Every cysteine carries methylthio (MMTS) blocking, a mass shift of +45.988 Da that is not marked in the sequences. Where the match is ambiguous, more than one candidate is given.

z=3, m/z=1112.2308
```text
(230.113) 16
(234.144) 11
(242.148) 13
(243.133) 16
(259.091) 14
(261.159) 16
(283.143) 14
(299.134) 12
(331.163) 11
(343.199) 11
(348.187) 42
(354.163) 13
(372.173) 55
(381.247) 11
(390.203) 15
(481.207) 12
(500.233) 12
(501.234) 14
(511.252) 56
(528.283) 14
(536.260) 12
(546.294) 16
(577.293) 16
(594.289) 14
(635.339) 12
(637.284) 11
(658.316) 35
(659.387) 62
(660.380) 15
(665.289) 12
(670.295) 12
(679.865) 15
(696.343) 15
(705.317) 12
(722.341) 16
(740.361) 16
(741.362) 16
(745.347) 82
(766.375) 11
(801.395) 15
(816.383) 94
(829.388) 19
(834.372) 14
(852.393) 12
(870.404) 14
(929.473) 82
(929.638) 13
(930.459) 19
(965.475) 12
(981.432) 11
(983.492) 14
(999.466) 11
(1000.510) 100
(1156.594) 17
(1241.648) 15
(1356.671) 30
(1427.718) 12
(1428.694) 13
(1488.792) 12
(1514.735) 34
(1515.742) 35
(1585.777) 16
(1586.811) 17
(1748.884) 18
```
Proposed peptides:
* IITLAM(ox)PTTESLAEVYASADQLAIASFYNSK [very strong]
Molecular formula: C149H236N34O50S
Theoretical neutral mass: 3333.6690 Da
Error: +0.5 ppm
Intensity explained: 56%
Protein match: Protein transport protein SEC24 (SEC24, P40482)
Protein's organism: Saccharomyces cerevisiae
Neutral mass: 3333.671 Da
Fragment ions: y2 234.144, y3 348.187, y4 511.252, y5 658.316, y6 745.347, y7 816.383, y8 929.473, y9 1000.510, y11 1241.648, y12 1356.671, y13 1427.718, y14 1514.735, y15 1585.777, b6 659.387, b15 1586.811, y3-NH3 331.163, y9-NH3 983.492, b11-H2O 1156.594, internal ASA 230.113, internal QL 242.148, internal AIAS 343.199, y14 isotope 1515.742

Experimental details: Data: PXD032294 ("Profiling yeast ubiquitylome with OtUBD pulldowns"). This sample is of Saccharomyces cerevisiae origin. Proteins were proteolysed with trypsin. Instrument used: Q Exactive.